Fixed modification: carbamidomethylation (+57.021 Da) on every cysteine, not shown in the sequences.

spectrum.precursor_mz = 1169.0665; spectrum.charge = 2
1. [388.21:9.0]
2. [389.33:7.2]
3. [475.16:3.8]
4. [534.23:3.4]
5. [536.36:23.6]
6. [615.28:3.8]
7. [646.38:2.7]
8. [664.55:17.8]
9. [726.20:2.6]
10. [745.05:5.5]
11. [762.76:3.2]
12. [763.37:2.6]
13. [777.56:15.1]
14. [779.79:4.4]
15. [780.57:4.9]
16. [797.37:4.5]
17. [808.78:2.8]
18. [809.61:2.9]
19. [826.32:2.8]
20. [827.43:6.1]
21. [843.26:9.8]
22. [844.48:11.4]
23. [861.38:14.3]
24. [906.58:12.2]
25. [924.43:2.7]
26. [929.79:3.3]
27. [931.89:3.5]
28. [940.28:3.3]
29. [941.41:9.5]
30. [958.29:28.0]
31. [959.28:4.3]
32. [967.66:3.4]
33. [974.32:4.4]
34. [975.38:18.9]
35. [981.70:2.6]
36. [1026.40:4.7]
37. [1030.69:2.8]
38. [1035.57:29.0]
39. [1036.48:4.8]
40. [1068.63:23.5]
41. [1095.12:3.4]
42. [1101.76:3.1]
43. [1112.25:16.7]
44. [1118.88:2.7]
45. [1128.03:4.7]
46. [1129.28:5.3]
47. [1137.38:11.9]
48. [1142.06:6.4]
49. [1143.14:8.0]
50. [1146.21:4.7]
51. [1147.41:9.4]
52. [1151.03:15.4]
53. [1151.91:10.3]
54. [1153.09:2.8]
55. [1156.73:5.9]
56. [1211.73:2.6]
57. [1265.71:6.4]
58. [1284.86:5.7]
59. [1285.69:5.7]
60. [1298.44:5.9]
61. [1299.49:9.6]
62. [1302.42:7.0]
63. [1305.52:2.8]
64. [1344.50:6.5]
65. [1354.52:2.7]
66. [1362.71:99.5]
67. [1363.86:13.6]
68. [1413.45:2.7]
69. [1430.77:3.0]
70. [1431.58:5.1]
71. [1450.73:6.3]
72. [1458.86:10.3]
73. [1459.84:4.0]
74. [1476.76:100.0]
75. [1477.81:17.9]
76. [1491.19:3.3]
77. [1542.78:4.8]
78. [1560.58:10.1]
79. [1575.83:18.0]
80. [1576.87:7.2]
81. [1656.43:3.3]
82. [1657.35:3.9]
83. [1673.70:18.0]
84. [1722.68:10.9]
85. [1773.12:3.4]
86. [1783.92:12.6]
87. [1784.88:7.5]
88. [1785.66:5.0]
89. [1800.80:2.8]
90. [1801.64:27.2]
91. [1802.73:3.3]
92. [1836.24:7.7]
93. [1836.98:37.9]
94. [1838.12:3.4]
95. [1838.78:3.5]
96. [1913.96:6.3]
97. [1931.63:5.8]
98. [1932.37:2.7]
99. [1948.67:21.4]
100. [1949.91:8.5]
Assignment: NSWINM[Oxidation]VNPTEEELQFITR (confident)
Modified residues: oxidation on M6
Theoretical neutral mass: 2336.1107 Da
Error: +3.3 ppm
Explained intensity: 69%
Bond coverage: 15 of 18
Observed mass: 2336.118 Da
Residues the ladder does not order: T10-E11, I17-R19
Annotation:
mz,ion
536.36,y4
664.55,y5
777.56,y6
906.58,y7
1035.57,y8
1265.71,y10
1362.71,y11
1476.76,y12
1575.83,y13
1722.68,y14
1836.98,y15
1068.63,y17++
1112.25,y18++
388.21,b3
615.28,b5
861.38,b7
975.38,b8
1302.42,b11
1431.58,b12
1560.58,b13
1673.70,b14
1801.64,b15
1948.67,b16
646.38,y5-H2O
1458.86,y12-H2O
843.26,b7-H2O
844.48,b7-NH3
958.29,b8-NH3
1542.78,b13-H2O
1783.92,b15-H2O
959.28,b8-NH3 isotope
1036.48,y8 isotope
1363.86,y11 isotope
1477.81,y12 isotope
1576.87,y13 isotope
1802.73,b15 isotope
1838.12,y15 isotope

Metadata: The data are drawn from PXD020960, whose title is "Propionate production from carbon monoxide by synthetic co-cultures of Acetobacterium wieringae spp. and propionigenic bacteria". The study covers Acetobacterium wieringae and Anaerotignum neopropionicum DSM 3847. Recorded for this sample: strain: Acetobacterium wieringae strain JM + Anaerotignum neopropionicum DSM 3847; material: cell pellet; treatment: carbon monoxide with 20 mM acetate; medium: basal medium with 1 mM formate, 0.1 g/L yeast extract, 20 mM acetate, CO/N2/CO2 (50:30:20) headspace; time: day 4; extract: SDS lysate, in-gel trypsin digest; fraction: gel slice 2. The protease used was trypsin. For these measurements the instrument was LTQ Orbitrap and fragmentation was done by CID. Fragment m/z values are accurate only to about 0.5.